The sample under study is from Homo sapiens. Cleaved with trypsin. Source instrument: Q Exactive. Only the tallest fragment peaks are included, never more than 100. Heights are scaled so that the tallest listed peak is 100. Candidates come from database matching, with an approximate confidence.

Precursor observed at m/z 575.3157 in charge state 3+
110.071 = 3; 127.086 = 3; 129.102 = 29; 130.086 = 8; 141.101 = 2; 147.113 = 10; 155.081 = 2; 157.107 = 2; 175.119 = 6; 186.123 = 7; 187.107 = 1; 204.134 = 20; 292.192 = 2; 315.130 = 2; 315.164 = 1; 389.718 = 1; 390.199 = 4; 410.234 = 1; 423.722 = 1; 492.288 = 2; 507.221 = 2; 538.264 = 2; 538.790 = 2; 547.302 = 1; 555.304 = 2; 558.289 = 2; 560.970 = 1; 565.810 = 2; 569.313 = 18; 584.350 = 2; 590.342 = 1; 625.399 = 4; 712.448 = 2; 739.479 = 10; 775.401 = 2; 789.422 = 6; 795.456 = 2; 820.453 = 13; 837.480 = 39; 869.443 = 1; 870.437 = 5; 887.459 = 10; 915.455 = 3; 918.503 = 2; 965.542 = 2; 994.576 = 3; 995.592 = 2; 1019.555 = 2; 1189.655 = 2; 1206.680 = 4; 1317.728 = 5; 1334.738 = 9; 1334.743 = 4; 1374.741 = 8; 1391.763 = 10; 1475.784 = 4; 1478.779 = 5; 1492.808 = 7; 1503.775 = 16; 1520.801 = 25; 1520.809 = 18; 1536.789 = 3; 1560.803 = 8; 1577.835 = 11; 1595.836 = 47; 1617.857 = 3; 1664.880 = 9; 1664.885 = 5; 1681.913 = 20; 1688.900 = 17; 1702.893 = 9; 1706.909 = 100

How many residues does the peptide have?
15 residues in total.

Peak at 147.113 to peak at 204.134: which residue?
Gap of 57.021 observed, consistent with residue mass 57.021 for glycine (G).

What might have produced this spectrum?
* RVGRRPDQQLQGEGK | very strong

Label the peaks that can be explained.
m/z 837.480: b7
m/z 129.102: y1-H2O
m/z 1520.801: b13
m/z 204.134: y2
m/z 569.313: precursor-H2O+++
m/z 1503.775: b13-NH3
m/z 820.453: b7-NH3
m/z 1577.835: b14
m/z 1391.763: b12
m/z 147.113: y1
m/z 887.459: y8
m/z 1334.738: b11
m/z 1560.803: b14-NH3
m/z 1374.741: b12-NH3
m/z 130.086: y1-NH3
m/z 186.123: y2-H2O
m/z 1492.808: a13
m/z 789.422: b14++
m/z 870.437: y8-NH3
m/z 390.199: y4
m/z 1206.680: b10
m/z 625.399: b5
m/z 538.790: b9-NH3++
m/z 965.542: b8
m/z 315.130: QGE internal
m/z 1189.655: b10-NH3
m/z 315.164: y3-H2O
m/z 410.234: b7-H2O++
m/z 869.443: y8-H2O
m/z 547.302: b9++
m/z 187.107: y2-NH3